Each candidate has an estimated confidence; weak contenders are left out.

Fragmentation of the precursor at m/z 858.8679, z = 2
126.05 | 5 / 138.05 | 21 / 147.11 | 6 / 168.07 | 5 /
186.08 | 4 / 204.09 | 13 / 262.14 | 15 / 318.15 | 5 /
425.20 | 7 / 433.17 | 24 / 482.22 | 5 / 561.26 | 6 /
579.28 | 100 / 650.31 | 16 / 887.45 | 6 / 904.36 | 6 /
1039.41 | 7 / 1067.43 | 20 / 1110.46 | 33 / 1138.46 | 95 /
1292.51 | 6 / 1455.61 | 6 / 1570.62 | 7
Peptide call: GSC[+57.0215]ERDAQYAPGYDK
Estimated confidence: 0.99
Modified residues: carbamidomethylation on C3
Chemical formula: C71H105N21O27S
Theoretical neutral mass: 1715.7209 Da
Explained intensity: 86%
Backbone bonds with an ion: 7 of 14
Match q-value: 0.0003
From protein: Complement factor B (CFB, P00751)
Protein positions: 654-668
Taxon: Homo sapiens
Neutral mass: 1715.721 Da
Residues whose order the peaks leave open: G1-Q8
Peak annotations:
mz,ion
579.28,y5
1138.46,b10
1110.46,y10-NH3
433.17,PGYD internal
1067.43,b9
650.31,y6
262.14,y2
425.20,y3
1570.62,b14
561.26,y5-H2O
904.36,b8
147.11,y1
1455.61,b13
1292.51,b12
482.22,y4
318.15,PGY internal

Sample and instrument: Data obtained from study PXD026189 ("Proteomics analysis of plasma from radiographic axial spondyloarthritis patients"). The origin of the sample is Homo sapiens. Plasma depleted of six abundant proteins (Hu6 affinity cartridge), short SDS-PAGE migration, single band excised, trypsin digestion, label-free LC-MS/MS on Q Exactive HF. The sample: material: depleted plasma; time: baseline; treatment: none (pre-treatment); clinical group: axial spondyloarthritis, non-responder. Proteins were digested with trypsin. The experiment used Q Exactive HF as its mass spectrometer.